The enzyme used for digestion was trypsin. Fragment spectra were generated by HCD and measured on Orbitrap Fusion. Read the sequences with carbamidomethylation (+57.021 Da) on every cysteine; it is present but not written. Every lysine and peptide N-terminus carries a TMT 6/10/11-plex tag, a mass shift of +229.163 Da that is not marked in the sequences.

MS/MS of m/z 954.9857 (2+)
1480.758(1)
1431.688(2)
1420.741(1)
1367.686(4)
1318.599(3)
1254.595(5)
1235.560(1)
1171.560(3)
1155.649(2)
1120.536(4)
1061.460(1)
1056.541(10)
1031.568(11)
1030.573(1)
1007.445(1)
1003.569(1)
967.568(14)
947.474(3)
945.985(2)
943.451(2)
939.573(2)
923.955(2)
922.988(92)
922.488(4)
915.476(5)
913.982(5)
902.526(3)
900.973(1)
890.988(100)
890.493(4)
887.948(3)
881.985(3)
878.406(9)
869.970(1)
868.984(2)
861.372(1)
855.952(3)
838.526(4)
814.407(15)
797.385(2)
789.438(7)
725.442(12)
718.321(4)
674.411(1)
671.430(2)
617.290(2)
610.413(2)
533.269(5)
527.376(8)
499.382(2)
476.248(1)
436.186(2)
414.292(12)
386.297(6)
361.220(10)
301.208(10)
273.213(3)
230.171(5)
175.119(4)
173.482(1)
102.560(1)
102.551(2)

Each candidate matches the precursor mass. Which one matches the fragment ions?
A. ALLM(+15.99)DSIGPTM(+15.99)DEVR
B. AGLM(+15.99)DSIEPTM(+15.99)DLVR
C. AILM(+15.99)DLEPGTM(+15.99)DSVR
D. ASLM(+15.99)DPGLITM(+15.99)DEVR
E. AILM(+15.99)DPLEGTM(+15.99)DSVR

The answer is C. Matched b and y ions: 8 for A, 2 for B, 14 for C, 2 for D and 10 for E.

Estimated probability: 99%
What each peak is: y1+ = 175.119; y3+ = 361.220; y4+ = 476.248; y8+ = 878.406; y9+ = 1007.445; y10+ = 1120.536; y11+ = 1235.560; b1+ = 301.208; b2+ = 414.292; b3+ = 527.376; b4+ = 674.411; b5+ = 789.438; b6+ = 902.526; b7+ = 1031.568; y8-CH4SO+ = 814.407; y8-NH3+ = 861.372; y9-CH4SO+ = 943.451; y10-CH4SO+ = 1056.541; y11-CH4SO+ = 1171.560; y12-CH4SO+ = 1318.599; y13-CH4SO+ = 1431.688; b4-CH4SO+ = 610.413; b5-CH4SO+ = 725.442; b6-CH4SO+ = 838.526; b7-CH4SO+ = 967.568; a1+ = 273.213; a2+ = 386.297; a3+ = 499.382; a7+ = 1003.569; prec-CH4SO++ = 922.988; prec-H2O++ = 945.985; whole tag = 230.171